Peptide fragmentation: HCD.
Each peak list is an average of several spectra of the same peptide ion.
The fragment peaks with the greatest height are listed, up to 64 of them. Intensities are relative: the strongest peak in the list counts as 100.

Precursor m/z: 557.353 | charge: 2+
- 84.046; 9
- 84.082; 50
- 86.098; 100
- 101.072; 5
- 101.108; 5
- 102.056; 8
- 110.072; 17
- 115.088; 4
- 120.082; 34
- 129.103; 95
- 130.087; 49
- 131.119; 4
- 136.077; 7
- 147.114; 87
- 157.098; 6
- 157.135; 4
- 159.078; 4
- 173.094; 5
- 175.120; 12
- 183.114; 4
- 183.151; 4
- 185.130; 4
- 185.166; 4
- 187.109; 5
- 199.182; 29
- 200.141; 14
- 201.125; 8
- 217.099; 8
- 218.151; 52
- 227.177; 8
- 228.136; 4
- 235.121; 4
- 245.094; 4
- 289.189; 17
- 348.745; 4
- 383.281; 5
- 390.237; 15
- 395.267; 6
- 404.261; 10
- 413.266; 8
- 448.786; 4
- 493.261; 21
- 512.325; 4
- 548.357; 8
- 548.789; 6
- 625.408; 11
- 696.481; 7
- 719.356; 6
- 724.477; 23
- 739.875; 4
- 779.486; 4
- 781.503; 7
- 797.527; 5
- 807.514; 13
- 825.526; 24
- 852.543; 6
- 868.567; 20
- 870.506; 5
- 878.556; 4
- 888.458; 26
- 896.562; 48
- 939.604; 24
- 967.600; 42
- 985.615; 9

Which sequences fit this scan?
IIRELVTAAK - 99%

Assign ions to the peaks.
86.10 -> L/I immonium, 129.10 -> y1-H2O, 147.11 -> y1, 218.15 -> y2, 84.08 -> K-NH3 immonium, 130.09 -> y1-NH3, 896.56 -> b8, 967.60 -> b9, 199.18 -> a2, 939.60 -> a9, 825.53 -> b7, 724.48 -> b6, 868.57 -> a8, 289.19 -> y3, 390.24 -> y4, 200.14 -> y2-H2O, 807.51 -> b7-H2O, 625.41 -> b5, 404.26 -> b7-H2O^2, 84.05 -> E-H2O immonium, 201.13 -> y2-NH3, 102.06 -> E immonium, 227.18 -> b2, 413.27 -> b7^2, 548.36 -> prec-H2O^2, 696.48 -> a6, 101.11 -> K immonium, 870.51 -> y8-NH3, 797.53 -> a7, 173.09 -> internal TA, 383.28 -> b3, 448.79 -> b8^2, 512.33 -> b4, 878.56 -> b8-H2O

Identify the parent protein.
Probable transcriptional regulatory protein YebC (yebC, P0A8A0), residues 28 to 37.

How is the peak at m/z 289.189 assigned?
Ion y3 is the peak at m/z 289.189: the last 3 residues (AAK), charge 1+.